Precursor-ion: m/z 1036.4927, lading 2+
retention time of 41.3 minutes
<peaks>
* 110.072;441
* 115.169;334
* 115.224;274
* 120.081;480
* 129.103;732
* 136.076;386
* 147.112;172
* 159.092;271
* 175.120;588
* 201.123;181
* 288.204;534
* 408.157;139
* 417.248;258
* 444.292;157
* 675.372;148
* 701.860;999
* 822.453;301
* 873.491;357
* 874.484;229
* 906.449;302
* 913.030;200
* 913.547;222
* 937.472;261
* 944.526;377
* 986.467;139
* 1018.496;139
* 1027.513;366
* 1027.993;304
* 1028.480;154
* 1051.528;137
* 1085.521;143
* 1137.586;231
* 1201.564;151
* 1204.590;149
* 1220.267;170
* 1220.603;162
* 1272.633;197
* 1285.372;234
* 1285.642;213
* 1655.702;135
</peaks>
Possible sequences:
* MEFFDIAETWNRDEIR, probability 90%
Modifications: none | Calculated mass: 2070.9469 Da | Cleavages seen: 6 of 15 | Source protein: Phenylacetate-coenzyme A ligase (paaK-3, Q727W9) | Position in protein: 1-16 | Species: Nitratidesulfovibrio vulgaris | Measured neutral mass: 2070.971 Da
Interpreted peaks:
- immonium F, 120.081
- immonium W, 159.092
- y1, 175.120
- y2, 288.204
- b3, 408.157
- y3, 417.248
- y11²⁺, 701.860
- y14²⁺, 906.449
- y9-NH3, 1201.564
- b13, 1655.702

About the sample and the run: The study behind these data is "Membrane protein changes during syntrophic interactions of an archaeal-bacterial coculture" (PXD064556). Organisms in this study: Nitratidesulfovibrio vulgaris str. Hildenborough and Methanococcus maripaludis S2. Experimental condition: material: whole cells; medium: CCMA medium, anaerobic, 37 °C; time: stationary phase. Peptides were produced with trypsin as the protease. Peptides were fragmented with HCD and the spectra were recorded on Orbitrap Exploris 480.